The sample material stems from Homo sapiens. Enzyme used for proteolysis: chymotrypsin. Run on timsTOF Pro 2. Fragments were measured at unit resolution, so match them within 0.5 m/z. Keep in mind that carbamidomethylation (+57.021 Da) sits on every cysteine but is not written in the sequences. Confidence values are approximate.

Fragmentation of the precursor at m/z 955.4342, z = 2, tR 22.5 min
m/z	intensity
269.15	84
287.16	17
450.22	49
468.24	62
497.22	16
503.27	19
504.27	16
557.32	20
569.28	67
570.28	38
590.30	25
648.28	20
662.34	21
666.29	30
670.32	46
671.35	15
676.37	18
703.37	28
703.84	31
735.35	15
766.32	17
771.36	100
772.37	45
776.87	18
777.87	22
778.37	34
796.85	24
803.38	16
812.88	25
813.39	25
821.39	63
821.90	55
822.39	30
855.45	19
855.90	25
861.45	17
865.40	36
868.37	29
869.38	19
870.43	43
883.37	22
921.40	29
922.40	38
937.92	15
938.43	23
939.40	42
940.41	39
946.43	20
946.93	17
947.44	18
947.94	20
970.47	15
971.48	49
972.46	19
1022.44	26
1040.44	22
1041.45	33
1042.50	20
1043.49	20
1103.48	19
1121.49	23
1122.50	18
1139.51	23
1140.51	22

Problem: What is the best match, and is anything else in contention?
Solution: GTGAYDTTTATVTTTQASY
ID confidence: secure

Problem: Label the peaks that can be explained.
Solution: 771.36: y7; 269.15: y2; 569.28: y5; 468.24: y4; 971.48: y9; 450.22: b5; 670.32: y6; 772.37: y7 iso1; 870.43: y8; 939.40: b10; 666.29: b7; 868.37: b9; 921.40: b10-H2O; 1022.44: b11-H2O; 1139.51: b12; 1121.49: b12-H2O; 1040.44: b11; 648.28: b7-H2O; 946.43: prec-H2O^2; 1042.50: y10; 972.46: y9 iso1; 869.38: b9 iso1; 1122.50: b12-H2O iso1; 287.16: b4; 671.35: y6 iso1

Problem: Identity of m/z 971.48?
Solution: You are looking at y9 at m/z 971.48, which corresponds to the last 9 residues (TVTTTQASY), charge 1+.

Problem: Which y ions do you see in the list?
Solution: y2, y4, y5, y6, y7, y8, y9 and y10.

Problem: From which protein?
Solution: RNA-binding protein EWS (EWSR1, Q01844), residues 94 to 112.

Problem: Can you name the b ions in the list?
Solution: b4, b5, b7, b9, b10, b11 and b12.